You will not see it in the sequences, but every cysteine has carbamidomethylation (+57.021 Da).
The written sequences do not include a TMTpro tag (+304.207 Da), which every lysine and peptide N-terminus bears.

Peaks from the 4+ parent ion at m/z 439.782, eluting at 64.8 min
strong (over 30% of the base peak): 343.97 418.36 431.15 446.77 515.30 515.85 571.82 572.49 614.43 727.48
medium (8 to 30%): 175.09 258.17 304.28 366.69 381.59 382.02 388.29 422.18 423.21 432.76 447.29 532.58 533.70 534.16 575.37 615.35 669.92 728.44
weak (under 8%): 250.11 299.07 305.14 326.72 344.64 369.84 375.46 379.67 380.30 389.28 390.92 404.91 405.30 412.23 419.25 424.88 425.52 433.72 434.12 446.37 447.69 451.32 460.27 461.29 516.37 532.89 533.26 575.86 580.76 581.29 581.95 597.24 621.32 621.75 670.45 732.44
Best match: LPVLHGIDRK - 80% or IPVLHGIDRK - 20%
These differ only by I and L, which have the same mass.
Annotated peaks (best match): b2++ at 258.17; y2++ at 304.28; y6+++ at 343.97; y7+++ at 381.59; b1 at 418.36; b1 isotope at 419.25; b5++ at 432.76; y5++ at 446.77; y1 at 451.32; y6++ or b2 at 515.30; y7++ at 571.82; b8++ at 575.37; b3 at 614.43; b3 isotope at 615.35; y9++ at 669.92; b4 at 727.48; b4 isotope at 728.44

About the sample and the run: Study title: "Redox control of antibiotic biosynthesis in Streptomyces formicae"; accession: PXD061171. The sample comes from Streptomyces formicae. Recorded for this sample: material: whole-cell biomass; medium: SFM agar; time: 5 days growth. Digest: trypsin. Acquired on Orbitrap Eclipse with CID. Fragment tolerance: 0.5 m/z.